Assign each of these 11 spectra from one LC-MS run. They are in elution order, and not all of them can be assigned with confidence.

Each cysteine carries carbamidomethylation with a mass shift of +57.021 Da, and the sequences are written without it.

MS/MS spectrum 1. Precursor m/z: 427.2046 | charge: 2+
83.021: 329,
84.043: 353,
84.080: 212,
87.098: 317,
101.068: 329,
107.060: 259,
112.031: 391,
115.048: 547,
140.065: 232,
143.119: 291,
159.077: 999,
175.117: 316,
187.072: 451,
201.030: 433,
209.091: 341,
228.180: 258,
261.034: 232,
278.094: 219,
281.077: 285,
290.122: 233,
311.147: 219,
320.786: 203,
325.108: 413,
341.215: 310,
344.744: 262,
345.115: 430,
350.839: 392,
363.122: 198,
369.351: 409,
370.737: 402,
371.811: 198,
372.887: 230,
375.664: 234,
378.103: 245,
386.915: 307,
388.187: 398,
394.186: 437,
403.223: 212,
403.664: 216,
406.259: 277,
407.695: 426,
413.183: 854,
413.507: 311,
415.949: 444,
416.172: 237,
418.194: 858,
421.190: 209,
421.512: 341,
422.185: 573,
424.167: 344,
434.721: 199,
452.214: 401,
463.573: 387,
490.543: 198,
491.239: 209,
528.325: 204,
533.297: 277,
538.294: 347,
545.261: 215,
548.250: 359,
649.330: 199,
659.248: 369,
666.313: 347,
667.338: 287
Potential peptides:
1. DAELSYR, probability 0.90
Bonds covered: 3 of 6 | Source protein: ABC transporter permease (rbsC2, I3R4M2) | Protein positions: 11-17 | Species: Haloferax mediterranei
Peaks accounted for: [(84.043, "immonium E-H2O"), (159.077, "a2"), (175.117, "y1"), (187.072, "b2"), (418.194, "precursor-H2O++"), (538.294, "y4"), (649.330, "y5-H2O"), (667.338, "y5")]

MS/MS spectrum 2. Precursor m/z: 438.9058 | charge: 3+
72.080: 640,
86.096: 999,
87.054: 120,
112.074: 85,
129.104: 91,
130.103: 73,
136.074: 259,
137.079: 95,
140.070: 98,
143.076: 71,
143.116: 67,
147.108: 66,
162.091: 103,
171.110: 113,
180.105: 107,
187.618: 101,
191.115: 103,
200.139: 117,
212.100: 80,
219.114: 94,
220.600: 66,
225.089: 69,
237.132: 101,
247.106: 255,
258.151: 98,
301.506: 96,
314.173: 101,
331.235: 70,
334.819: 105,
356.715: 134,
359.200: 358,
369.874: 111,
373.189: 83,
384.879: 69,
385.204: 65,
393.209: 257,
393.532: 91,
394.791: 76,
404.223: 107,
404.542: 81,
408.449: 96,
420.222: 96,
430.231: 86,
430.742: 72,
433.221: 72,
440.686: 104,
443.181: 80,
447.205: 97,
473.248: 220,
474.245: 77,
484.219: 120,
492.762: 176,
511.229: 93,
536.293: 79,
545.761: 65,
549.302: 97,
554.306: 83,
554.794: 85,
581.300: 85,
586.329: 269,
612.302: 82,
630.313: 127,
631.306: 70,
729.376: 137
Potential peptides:
1. KEDGSLVLNPSR, probability 0.90
Bonds covered: 4 of 11 | Source protein: RNB domain-containing ribonuclease (vacB, I3R1H9) | Protein positions: 227-238 | Species: Haloferax mediterranei
Peaks accounted for: [(72.080, "immonium V"), (86.096, "immonium L/I"), (87.054, "immonium N"), (180.105, "y3++"), (359.200, "y3"), (433.221, "precursor-NH3+++"), (473.248, "y4"), (586.329, "y5"), (612.302, "b6-H2O"), (630.313, "b6"), (729.376, "b7")]

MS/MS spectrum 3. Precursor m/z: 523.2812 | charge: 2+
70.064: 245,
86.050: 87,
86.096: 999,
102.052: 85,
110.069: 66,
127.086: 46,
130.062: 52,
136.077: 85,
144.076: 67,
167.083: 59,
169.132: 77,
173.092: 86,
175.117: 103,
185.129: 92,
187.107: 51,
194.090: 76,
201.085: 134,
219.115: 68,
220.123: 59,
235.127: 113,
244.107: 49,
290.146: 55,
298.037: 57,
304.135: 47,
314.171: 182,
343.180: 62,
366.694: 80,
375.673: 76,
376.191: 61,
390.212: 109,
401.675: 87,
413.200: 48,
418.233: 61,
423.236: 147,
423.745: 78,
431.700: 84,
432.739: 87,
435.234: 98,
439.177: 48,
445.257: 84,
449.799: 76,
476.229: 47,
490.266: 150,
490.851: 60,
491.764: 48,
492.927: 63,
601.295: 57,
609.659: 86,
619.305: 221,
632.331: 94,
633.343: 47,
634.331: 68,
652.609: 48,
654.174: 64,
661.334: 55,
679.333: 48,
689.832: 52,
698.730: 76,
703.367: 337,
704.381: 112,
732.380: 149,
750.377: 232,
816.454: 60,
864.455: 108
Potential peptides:
1. EALIESIDR, probability 0.99
Bonds covered: 6 of 8 | Source protein: Flavoprotein (gloB, I3R8M2) | Protein positions: 146-154 | Species: Haloferax mediterranei
Peaks accounted for: [(86.096, "immonium L/I"), (102.052, "a1"), (173.092, "a2"), (175.117, "y1"), (201.085, "b2"), (290.146, "y2"), (314.171, "b3"), (366.694, "y6++"), (423.236, "y7++"), (490.266, "y4"), (601.295, "y5-H2O"), (619.305, "y5"), (732.380, "y6")]

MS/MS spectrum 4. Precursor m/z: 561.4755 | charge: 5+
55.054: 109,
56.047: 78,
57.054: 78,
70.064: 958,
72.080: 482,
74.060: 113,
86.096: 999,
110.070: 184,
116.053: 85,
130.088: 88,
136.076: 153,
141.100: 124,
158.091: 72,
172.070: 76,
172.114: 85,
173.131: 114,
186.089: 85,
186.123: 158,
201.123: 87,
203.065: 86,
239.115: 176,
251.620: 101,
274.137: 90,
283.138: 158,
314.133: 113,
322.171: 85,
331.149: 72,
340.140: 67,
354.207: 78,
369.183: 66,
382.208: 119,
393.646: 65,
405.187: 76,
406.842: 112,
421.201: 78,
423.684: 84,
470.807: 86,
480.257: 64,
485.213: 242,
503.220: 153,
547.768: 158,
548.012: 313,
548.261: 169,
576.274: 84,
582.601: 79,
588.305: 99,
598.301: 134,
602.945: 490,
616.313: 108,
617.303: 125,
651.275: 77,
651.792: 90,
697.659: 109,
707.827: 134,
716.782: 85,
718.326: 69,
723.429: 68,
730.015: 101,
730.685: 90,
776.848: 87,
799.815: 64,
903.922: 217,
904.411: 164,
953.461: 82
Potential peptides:
1. HTYTIPANVPGTHLYHCHYQTHR, probability 0.90
Bonds covered: 9 of 22 | Source protein: Membrane protein (aniA, I3R6M2) | Protein positions: 171-193 | Species: Haloferax mediterranei
Peaks accounted for: [(70.064, "immonium P"), (72.080, "immonium V"), (74.060, "immonium T"), (86.096, "immonium L/I"), (110.070, "immonium H"), (136.076, "immonium Y"), (158.091, "y1-NH3"), (186.089, "int. AN"), (239.115, "b2"), (283.138, "int. PAN"), (382.208, "int. PANV"), (421.201, "y6++"), (485.213, "b4-H2O"), (503.220, "b4"), (598.301, "b5-H2O"), (602.945, "y14+++"), (616.313, "b5"), (651.275, "y9++"), (697.659, "y17+++"), (707.827, "y10++"), (730.015, "y18+++"), (903.922, "y14++"), (953.461, "y15++")]

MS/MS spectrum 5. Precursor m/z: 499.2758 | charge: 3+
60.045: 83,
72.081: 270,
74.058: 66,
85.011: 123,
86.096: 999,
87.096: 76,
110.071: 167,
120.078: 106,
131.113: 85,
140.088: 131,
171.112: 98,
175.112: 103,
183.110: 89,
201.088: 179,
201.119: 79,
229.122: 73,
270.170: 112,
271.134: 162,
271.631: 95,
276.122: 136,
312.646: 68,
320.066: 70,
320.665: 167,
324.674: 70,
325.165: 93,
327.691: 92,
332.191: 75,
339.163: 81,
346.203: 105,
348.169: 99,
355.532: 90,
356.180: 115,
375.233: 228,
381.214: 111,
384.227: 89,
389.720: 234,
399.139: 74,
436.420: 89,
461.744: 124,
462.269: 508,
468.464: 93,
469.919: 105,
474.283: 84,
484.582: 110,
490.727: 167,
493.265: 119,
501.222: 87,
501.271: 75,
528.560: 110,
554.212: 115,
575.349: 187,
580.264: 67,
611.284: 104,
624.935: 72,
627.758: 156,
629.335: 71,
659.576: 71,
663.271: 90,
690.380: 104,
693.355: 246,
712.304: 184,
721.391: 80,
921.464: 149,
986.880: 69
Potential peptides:
1. AELHELLDLSTVR, probability 0.99
Bonds covered: 7 of 12 | Source protein: ArsR family transcriptional regulator (lrp, I3R5L6) | Protein positions: 116-128 | Species: Haloferax mediterranei
Peaks accounted for: [(60.045, "immonium S"), (72.081, "immonium V"), (86.096, "immonium L/I"), (110.071, "immonium H"), (201.088, "b2"), (375.233, "y3"), (462.269, "y4"), (493.265, "precursor-H2O+++"), (575.349, "y5"), (580.264, "b5"), (690.380, "y6"), (693.355, "b6"), (921.464, "b8")]

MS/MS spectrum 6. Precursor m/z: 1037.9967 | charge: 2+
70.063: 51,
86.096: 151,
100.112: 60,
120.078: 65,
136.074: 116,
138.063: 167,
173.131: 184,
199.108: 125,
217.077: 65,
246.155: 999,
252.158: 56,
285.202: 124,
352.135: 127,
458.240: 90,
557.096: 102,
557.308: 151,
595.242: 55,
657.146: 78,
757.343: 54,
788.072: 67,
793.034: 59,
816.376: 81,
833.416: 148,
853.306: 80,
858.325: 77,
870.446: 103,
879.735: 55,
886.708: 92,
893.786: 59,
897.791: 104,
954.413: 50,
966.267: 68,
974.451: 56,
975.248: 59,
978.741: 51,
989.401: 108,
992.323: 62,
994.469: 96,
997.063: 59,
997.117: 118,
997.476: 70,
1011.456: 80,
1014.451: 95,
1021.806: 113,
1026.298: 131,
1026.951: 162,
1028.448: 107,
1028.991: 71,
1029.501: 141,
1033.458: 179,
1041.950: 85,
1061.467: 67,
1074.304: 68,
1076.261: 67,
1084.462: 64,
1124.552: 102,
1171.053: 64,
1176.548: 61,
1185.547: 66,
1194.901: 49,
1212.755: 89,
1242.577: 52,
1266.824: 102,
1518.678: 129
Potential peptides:
1. KRPDWTDDLDFEVPDAR, probability 0.90
Bonds covered: 7 of 16 | Source protein: 4Fe-4S dicluster domain-containing protein (hdrD, I3R150) | Protein positions: 420-436 | Species: Haloferax mediterranei
Peaks accounted for: [(70.063, "immonium P"), (86.096, "immonium L/I"), (120.078, "immonium F"), (246.155, "y2"), (285.202, "b2"), (458.240, "y4"), (557.308, "y5"), (816.376, "y7-NH3"), (833.416, "y7"), (1014.451, "b8"), (1028.991, "precursor-H2O++"), (1029.501, "precursor-NH3++"), (1176.548, "y10"), (1242.577, "b10"), (1518.678, "b12")]

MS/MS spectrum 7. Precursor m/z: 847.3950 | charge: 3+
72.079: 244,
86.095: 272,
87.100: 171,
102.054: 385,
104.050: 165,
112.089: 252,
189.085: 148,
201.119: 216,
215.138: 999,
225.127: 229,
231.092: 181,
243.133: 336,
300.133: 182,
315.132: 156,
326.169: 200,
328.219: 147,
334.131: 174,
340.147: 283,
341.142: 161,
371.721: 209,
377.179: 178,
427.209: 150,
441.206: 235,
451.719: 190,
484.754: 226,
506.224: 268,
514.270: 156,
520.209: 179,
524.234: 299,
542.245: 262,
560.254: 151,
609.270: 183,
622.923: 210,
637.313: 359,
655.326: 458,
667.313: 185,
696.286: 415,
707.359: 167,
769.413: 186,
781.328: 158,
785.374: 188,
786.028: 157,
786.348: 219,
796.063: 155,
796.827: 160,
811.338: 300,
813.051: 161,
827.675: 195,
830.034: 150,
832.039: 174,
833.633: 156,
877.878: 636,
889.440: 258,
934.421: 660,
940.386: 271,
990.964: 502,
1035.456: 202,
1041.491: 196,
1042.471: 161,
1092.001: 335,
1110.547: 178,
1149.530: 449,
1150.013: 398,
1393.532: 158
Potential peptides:
1. ELDTTIIYVTHDQAEAMTMSDR, probability 0.99
Bonds covered: 12 of 21 | Source protein: ABC-type D-xylose/L-arabinose transporter (malK, I3R823) | Protein positions: 182-203 | Species: Haloferax mediterranei
Peaks accounted for: [(72.079, "immonium V"), (86.095, "immonium L/I"), (102.054, "a1"), (104.050, "immonium M"), (215.138, "a2"), (225.127, "b2-H2O"), (243.133, "b2"), (315.132, "int. DQA"), (340.147, "b3-H2O"), (377.179, "y3"), (441.206, "b4-H2O"), (506.224, "y9++"), (542.245, "b5-H2O"), (560.254, "b5"), (609.270, "y5"), (655.326, "b6-H2O"), (696.286, "y12++"), (811.338, "y7"), (877.878, "y15++"), (934.421, "y16++"), (940.386, "y8"), (990.964, "y17++"), (1041.491, "y18++"), (1092.001, "y19++"), (1149.530, "y20++")]

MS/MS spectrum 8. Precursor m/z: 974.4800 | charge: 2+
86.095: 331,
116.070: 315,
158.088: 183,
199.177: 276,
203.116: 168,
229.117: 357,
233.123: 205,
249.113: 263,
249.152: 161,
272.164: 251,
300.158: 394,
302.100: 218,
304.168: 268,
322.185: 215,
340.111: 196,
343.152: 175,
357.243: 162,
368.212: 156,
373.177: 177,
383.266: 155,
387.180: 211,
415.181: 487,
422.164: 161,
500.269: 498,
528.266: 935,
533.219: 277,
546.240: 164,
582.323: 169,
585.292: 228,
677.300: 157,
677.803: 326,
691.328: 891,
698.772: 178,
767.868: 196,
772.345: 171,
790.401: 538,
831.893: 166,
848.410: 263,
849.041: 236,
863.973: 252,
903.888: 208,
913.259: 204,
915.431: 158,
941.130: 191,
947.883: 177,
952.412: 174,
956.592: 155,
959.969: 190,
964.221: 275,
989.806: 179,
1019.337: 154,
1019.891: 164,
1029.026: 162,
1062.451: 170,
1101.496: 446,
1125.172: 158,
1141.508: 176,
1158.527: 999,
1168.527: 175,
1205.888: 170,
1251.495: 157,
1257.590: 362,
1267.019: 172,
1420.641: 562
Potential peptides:
1. DLDALYVGPEILDDDER, probability 0.90
Bonds covered: 6 of 16 | Source protein: Amidohydrolase (abgB, I3R4L9) | Protein positions: 42-58 | Species: Haloferax mediterranei
Peaks accounted for: [(86.095, "immonium L/I"), (229.117, "b2"), (415.181, "b4"), (500.269, "a5"), (528.266, "b5"), (691.328, "b6"), (790.401, "b7"), (1101.496, "y9"), (1141.508, "y10-NH3"), (1158.527, "y10"), (1257.590, "y11"), (1420.641, "y12")]

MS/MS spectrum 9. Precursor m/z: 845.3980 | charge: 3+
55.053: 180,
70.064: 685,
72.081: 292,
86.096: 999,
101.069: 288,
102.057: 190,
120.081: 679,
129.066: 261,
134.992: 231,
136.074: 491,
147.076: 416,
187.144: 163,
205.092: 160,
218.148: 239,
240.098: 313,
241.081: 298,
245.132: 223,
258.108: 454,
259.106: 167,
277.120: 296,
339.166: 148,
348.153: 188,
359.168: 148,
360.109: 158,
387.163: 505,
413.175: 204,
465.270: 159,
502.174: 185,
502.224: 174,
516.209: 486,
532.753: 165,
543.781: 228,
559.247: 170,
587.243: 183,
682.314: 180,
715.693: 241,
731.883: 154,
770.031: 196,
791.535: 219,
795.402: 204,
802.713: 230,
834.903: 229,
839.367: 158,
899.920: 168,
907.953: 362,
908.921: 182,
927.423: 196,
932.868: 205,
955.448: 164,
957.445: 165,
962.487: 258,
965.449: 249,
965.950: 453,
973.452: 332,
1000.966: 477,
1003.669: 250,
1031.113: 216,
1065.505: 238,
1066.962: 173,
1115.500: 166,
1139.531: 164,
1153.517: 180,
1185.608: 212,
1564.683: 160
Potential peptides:
1. EQFEADQPFAGEVIGMAMHVEAK, probability 0.90
Bonds covered: 10 of 22 | Source protein: Adenosylhomocysteinase (sam1, I3R100) | Protein positions: 41-63 | Species: Haloferax mediterranei
Peaks accounted for: [(70.064, "immonium P"), (72.081, "immonium V"), (86.096, "immonium L/I"), (120.081, "immonium F"), (129.066, "int. AG"), (218.148, "y2"), (240.098, "b2-H2O"), (241.081, "b2-NH3"), (258.108, "b2"), (259.106, "int. FE-H2O"), (277.120, "int. FE"), (348.153, "int. FEA"), (387.163, "b3-H2O"), (516.209, "b4-H2O"), (543.781, "y10++"), (587.243, "b5-H2O"), (795.402, "y15++"), (834.903, "y16-H2O++"), (907.953, "y17++"), (955.448, "y9-H2O"), (965.449, "y18++"), (965.950, "y18++ isotope"), (973.452, "y9"), (1000.966, "y19++"), (1065.505, "y20++"), (1185.608, "y11")]

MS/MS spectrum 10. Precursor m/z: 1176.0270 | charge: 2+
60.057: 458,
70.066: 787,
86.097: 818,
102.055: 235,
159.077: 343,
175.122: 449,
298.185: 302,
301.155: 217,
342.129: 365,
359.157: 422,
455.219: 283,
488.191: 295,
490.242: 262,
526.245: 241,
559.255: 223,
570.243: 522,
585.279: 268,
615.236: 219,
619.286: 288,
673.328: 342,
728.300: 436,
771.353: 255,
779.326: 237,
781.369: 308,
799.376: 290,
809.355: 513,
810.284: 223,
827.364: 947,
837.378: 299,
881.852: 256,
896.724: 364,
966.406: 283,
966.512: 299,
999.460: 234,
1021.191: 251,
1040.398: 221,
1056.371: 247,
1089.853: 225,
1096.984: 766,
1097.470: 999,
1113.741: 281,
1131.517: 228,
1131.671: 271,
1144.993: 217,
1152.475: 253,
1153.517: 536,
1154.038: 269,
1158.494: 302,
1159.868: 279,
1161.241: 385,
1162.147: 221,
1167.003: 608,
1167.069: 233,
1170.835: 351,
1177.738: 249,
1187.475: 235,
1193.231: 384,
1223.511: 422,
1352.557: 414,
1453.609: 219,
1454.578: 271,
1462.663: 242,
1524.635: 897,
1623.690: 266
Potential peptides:
1. GTPEDIDVATEAADEAFEEWR, probability 0.99
Bonds covered: 12 of 20 | Source protein: Aldehyde dehydrogenase (putA, I3R3V2) | Protein positions: 40-60 | Species: Haloferax mediterranei
Peaks accounted for: [(70.066, "immonium P"), (86.097, "immonium L/I"), (102.055, "immonium E"), (159.077, "b2"), (175.122, "y1"), (342.129, "int. PED"), (490.242, "y3"), (619.286, "y4"), (728.300, "b7"), (799.376, "a8"), (809.355, "b8-H2O"), (827.364, "b8"), (837.378, "y6"), (966.406, "y7"), (999.460, "b10"), (1096.984, "y19++"), (1152.475, "y9"), (1167.003, "precursor-H2O++"), (1223.511, "y10"), (1352.557, "y11"), (1453.609, "y12"), (1524.635, "y13"), (1623.690, "y14")]

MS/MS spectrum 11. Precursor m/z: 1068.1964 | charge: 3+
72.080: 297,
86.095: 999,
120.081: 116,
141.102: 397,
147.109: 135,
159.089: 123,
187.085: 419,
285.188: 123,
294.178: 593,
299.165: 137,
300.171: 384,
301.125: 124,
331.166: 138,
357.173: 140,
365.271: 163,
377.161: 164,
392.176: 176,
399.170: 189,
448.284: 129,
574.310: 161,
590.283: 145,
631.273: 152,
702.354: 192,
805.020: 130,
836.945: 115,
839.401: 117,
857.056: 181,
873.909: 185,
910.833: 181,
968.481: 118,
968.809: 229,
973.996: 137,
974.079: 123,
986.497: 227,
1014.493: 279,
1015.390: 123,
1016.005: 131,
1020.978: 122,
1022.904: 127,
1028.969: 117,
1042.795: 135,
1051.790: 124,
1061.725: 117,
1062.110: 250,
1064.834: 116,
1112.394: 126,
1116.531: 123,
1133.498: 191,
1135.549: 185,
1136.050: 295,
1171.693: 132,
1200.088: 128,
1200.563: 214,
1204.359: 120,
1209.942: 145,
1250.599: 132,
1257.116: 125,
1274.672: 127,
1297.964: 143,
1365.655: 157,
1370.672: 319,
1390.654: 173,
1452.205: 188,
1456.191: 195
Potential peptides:
1. LWYDLLEELGHTEAELIWERPADEFK, probability 0.60
Peaks accounted for: [(86.095, "immonium L/I"), (120.081, "immonium F"), (159.089, "immonium W"), (294.178, "y2"), (300.171, "b2"), (1014.493, "y17++"), (1135.549, "y19++"), (1136.050, "y19++ isotope"), (1200.088, "y20++"), (1370.672, "y23++"), (1452.205, "y24++")]

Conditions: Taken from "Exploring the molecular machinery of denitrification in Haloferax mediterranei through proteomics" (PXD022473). The analysed material came from Haloferax mediterranei ATCC 33500. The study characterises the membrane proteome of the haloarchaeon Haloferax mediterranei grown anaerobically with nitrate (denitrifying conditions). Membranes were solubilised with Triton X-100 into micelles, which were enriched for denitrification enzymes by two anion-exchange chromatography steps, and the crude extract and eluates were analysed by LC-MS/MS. Conditions of this sample: strain: R-4 (ATCC 33500); material: membrane fraction (detergent micelles); genotype: wild type; treatment: anaerobic with 50 mM nitrate (denitrifying); time: 6 days anaerobic incubation; medium: 20% salt water with 0.5% yeast extract; extract: Triton X-100 solubilised membrane proteins; method: reversed-phase peptide LC, positive ESI QTOF, Auto MS/MS. Protease for the digest: trypsin. Fragment ions were generated by CID.